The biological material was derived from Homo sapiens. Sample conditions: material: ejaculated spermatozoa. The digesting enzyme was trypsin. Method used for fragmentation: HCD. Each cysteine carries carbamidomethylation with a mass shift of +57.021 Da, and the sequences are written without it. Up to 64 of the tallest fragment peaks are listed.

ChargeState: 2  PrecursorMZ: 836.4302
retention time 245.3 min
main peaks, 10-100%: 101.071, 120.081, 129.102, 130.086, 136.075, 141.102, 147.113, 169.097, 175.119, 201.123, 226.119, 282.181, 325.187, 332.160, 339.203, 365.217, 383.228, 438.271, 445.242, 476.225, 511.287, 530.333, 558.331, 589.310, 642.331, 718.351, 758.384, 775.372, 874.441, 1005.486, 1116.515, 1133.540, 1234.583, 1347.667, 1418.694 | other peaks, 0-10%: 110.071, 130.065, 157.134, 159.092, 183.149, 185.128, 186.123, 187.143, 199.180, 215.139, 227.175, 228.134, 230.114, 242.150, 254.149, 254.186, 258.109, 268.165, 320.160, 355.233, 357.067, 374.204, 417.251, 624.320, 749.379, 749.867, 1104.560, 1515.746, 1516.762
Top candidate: GVPAITQMVGELWDR [very strong, 99%]
Molecular formula: C74H118N20O22S; Explained intensity: 68%; Backbone bonds with an ion: 12 of 14; Species: Homo sapiens
Fragment assignments:
101.071 → immonium Q
129.102 → a2
141.102 → int(PA-28)
157.134 → int(AI-28)
159.092 → immonium W
169.097 → int(PA)
175.119 → y1
185.128 → int(AI)
187.143 → int(IT-28)
215.139 → int(IT)
230.114 → int(TQ)
254.149 → b3
268.165 → int(VPA)
282.181 → int(PAI)
325.187 → b4
383.228 → int(PAIT)
438.271 → b5
476.225 → y3
511.287 → int(PAITQ)
589.310 → y4
642.331 → int(PAITQM)
718.351 → y5
749.379 → y13-18^2
749.867 → y13-17^2
758.384 → y13^2
775.372 → y6
874.441 → y7
1005.486 → y8
1116.515 → y9-17
1133.540 → y9
1234.583 → y10
1347.667 → y11